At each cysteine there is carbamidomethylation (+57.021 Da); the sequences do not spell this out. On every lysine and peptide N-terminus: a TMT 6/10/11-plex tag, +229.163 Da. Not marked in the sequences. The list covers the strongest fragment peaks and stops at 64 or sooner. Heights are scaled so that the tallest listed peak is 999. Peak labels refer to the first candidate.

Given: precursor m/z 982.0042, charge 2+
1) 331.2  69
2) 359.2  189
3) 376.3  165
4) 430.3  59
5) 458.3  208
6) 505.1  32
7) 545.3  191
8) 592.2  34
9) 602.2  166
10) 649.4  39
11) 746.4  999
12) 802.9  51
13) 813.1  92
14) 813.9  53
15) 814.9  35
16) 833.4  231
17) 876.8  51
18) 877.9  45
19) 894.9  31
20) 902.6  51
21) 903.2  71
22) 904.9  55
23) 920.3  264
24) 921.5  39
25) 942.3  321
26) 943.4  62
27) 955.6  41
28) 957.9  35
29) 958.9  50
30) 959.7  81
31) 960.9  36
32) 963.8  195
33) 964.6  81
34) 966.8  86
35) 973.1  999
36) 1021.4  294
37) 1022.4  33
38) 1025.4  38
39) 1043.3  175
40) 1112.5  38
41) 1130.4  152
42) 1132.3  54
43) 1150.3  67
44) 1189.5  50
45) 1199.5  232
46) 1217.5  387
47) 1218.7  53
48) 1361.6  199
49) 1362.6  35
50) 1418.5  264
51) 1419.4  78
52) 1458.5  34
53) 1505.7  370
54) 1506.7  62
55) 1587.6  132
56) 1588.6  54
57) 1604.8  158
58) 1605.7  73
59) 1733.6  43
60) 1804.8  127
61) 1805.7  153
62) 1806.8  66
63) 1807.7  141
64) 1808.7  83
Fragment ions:
mz,ion
376.3,y1
505.1,y2
592.2,y3
649.4,y4
746.4,y5
833.4,y6
920.3,y7
1021.4,y8
1361.6,y11
1418.5,y12
1505.7,y13
1604.8,y14
802.9,y14^2+
359.2,b1
458.3,b2
545.3,b3
602.2,b4
813.1,b6
942.3,b7
1043.3,b8
1130.4,b9
1217.5,b10
1458.5,b13
1587.6,b14
902.6,y7-H2O
903.2,y7-NH3
1132.3,y9-H2O
1025.4,b8-H2O
1112.5,b9-H2O
1199.5,b10-H2O
331.2,a1
430.3,a2
1189.5,a10
973.1,parent-H2O^2+
921.5,y7 iso1
943.4,b7 iso1
1022.4,y8 iso1
1362.6,y11 iso1
1419.4,y12 iso1
1506.7,y13 iso1
1588.6,b14 iso1
1605.7,y14 iso1
Best candidate: EVSGPNETSSPGSEK 99%
Modified residues: only the fixed ones | Chemical formula: C76[13C]8H137N19[15N]2O32 | Calculated monoisotopic mass: 1961.9948 Da | Error: -0.5 ppm | Intensity explained: 82% | Backbone bonds with an ion: 13 of 14 | Protein match: SRC kinase signaling inhibitor 1 (Srcin1, Q9QWI6) | Taxon: Mus musculus | Neutral mass: 1961.994 Da | Order not shown by the fragments: P5-N6

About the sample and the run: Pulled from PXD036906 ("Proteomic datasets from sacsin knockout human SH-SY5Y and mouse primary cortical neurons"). Derived from Mus musculus. The sample was digested using trypsin. Fragmentation | CID. Low-resolution MS/MS; allow 0.5 m/z on fragment masses.